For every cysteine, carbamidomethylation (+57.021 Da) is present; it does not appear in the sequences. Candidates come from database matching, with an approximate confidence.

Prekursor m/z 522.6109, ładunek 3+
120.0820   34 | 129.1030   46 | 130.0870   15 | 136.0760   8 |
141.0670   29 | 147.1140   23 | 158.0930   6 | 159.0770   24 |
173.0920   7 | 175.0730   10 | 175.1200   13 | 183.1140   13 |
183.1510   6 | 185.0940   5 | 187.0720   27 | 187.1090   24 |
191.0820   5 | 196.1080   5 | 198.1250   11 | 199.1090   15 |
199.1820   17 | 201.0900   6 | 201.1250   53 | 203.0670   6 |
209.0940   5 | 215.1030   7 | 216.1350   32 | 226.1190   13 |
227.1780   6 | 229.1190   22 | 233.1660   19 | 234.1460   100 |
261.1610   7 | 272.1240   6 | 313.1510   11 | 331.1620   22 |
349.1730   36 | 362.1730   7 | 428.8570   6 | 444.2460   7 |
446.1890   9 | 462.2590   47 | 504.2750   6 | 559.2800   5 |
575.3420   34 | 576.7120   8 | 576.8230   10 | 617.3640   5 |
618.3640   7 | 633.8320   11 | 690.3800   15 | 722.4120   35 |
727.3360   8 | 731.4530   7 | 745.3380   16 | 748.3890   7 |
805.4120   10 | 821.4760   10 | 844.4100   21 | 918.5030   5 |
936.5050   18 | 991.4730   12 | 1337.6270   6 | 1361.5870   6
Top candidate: ADLDSKDVFILDSK (0.99)
Modifications: none | Molecular formula: C69H112N16O25 | Calculated monoisotopic mass: 1564.7985 Da | Intensity explained: 76% | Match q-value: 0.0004 | Protein: Actin-modulator (MGAL_10B002664, A0A8B6D0L8) | Taxon: Mytilus galloprovincialis | Neutral mass: 1564.811 Da
Peak labels:
120.0820   34 "imm(F)" | 129.1030   46 "y1-H2O+" | 130.0870   15 "y1-NH3+" | 136.0760   8 "?" |
141.0670   29 "?" | 147.1140   23 "y1+" | 158.0930   6 "?" | 159.0770   24 "a2+" |
173.0920   7 "?" | 175.0730   10 "DS-CO internal" | 175.1200   13 "?" | 183.1140   13 "?" |
183.1510   6 "?" | 185.0940   5 "?" | 187.0720   27 "b2+" | 187.1090   24 "DV-CO internal" |
191.0820   5 "?" | 196.1080   5 "?" | 198.1250   11 "?" | 199.1090   15 "?" |
199.1820   17 "IL-CO internal" | 201.0900   6 "?" | 201.1250   53 "DL-CO internal" | 203.0670   6 "DS internal" |
209.0940   5 "?" | 215.1030   7 "DV internal" | 216.1350   32 "y2-H2O+" | 226.1190   13 "?" |
227.1780   6 "IL internal" | 229.1190   22 "DL internal" | 233.1660   19 "FI-CO internal" | 234.1460   100 "y2+" |
261.1610   7 "FI internal" | 272.1240   6 "?" | 313.1510   11 "?" | 331.1620   22 "y3-H2O+" |
349.1730   36 "y3+" | 362.1730   7 "DVF internal" | 428.8570   6 "?" | 444.2460   7 "y4-H2O+" |
446.1890   9 "DSKD internal" | 462.2590   47 "y4+" | 504.2750   6 "?" | 559.2800   5 "?" |
575.3420   34 "y5+" | 576.7120   8 "?" | 576.8230   10 "?" | 617.3640   5 "?" |
618.3640   7 "?" | 633.8320   11 "y11++" | 690.3800   15 "y12++" | 722.4120   35 "y6+" |
727.3360   8 "b7-H2O+" | 731.4530   7 "?" | 745.3380   16 "b7+" | 748.3890   7 "?" |
805.4120   10 "?" | 821.4760   10 "y7+" | 844.4100   21 "b8+" | 918.5030   5 "y8-H2O+" |
936.5050   18 "y8+" | 991.4730   12 "b9+" | 1337.6270   6 "?" | 1361.5870   6 "?"

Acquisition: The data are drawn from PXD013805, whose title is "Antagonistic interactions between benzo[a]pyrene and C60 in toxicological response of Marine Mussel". The material is from Mytilus galloprovincialis. Experimental condition: material: digestive gland. Proteins were cut into peptides with trypsin. Measurements were performed with LTQ Orbitrap Velos as the instrument.